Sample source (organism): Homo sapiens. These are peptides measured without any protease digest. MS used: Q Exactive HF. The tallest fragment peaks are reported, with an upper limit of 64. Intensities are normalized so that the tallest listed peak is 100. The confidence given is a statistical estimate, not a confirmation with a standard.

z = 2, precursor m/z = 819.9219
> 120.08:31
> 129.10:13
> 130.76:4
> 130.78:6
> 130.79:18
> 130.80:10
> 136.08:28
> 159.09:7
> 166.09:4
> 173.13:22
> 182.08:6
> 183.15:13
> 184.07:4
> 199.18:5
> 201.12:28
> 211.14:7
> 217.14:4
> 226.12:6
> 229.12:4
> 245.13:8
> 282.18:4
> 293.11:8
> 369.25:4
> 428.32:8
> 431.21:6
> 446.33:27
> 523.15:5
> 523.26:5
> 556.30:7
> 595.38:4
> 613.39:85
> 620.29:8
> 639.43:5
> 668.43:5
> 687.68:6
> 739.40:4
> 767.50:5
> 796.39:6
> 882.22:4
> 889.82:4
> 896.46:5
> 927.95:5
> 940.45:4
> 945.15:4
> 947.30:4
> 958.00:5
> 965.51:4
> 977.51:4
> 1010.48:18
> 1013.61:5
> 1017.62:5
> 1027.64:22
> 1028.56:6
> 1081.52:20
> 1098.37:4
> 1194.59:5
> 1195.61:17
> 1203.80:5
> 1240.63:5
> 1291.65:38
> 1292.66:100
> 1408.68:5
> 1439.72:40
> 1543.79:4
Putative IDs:
  TVFPLADVSRIEEY, 99%
Molecular formula: C75H115N17O24
Explained intensity: 28%
Taxon: Homo sapiens
Neutral mass: 1637.829 Da
Order not fixed by the main ion series: T1-V2, D7-V8, S9-E13
Annotation: {"immonium F": 120.08, "immonium Y": 136.08, "a(2)": 173.13, "y(1)": 182.08, "b(2)": 201.12, "internal-PLA": 282.18, "y(2)-18": 293.11, "y(6)": 796.39, "y(8)": 1010.48, "y(9)": 1081.52, "y(10)": 1194.59, "y(11)": 1291.65}